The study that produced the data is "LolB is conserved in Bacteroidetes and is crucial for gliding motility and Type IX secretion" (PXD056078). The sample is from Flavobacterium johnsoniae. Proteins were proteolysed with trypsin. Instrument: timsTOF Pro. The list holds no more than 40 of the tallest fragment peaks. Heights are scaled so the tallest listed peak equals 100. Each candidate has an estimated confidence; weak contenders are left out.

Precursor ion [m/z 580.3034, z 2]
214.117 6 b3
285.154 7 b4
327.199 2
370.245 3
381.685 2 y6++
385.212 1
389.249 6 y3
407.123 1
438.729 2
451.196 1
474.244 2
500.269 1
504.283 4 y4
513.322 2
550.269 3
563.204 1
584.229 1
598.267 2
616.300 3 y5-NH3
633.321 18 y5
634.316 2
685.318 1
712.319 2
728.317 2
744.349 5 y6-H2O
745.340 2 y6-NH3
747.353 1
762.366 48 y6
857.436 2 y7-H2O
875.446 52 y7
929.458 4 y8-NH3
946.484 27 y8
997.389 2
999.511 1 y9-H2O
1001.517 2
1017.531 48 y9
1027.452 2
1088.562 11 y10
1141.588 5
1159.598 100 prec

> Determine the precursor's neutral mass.
1158.592 Da. Working: subtract the proton mass 1.00728 from the m/z, then multiply by 2.

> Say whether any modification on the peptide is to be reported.
No, none.

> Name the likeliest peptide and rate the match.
{"AAAAIEEDNKK": "confident"}